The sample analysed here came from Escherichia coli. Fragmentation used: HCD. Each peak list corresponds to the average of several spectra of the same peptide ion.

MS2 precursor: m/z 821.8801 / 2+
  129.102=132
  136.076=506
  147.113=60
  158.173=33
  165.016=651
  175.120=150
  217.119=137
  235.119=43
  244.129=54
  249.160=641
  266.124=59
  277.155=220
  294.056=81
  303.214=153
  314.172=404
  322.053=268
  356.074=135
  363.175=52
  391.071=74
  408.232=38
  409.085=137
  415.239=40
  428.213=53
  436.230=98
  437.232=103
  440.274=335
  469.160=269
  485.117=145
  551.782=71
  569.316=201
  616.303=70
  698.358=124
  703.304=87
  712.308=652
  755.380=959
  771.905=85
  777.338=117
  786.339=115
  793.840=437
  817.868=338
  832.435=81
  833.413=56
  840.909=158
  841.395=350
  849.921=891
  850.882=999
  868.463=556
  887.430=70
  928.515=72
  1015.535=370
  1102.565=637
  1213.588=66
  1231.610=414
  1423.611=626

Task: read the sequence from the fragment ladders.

The precursor ion at m/z 821.8801 carries charge 2+, so its neutral mass is 1641.746 Da.

y ions read from the C-terminal end; the starting point is water plus a proton (19.018):
y1 147.113: +128.095 = K
y2 303.214: +156.101 = R
y3 440.274: +137.060 = H
y4 569.316: +129.042 = E
y5 698.358: +129.042 = E
y6 755.380: +57.022 = G
y7 868.463: +113.083 = L/I
y8 1015.535: +147.072 = F
y9 1102.565: +87.030 = S
y10 1231.610: +129.045 = E
End of the y ladder to MH+: 411.14 = a gap, left open

Combined: [411.14 Da]ESFLGEEHRK. These steps give only the mass of each gap. Mass does not tell L from I, so L stands for either.

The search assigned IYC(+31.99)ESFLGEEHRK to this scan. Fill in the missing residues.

- IYC(+31.99): calculated 411.146, observed 411.14
Its calculated mass is 1641.746 Da, and the precursor gives 1641.746.

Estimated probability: 99%
Labelled peaks:
| m/z | ion |
|---|---|
| 129.102 | y1-H2O |
| 136.076 | imm. Y |
| 147.113 | y1 |
| 249.160 | a2 |
| 277.155 | b2 |
| 303.214 | y2 |
| 440.274 | y3 |
| 551.782 | y9^2+ |
| 569.316 | y4 |
| 616.303 | y10^2+ |
| 698.358 | y5 |
| 755.380 | y6 |
| 868.463 | y7 |
| 1015.535 | y8 |
| 1102.565 | y9 |
| 1213.588 | y10-H2O |
| 1231.610 | y10 |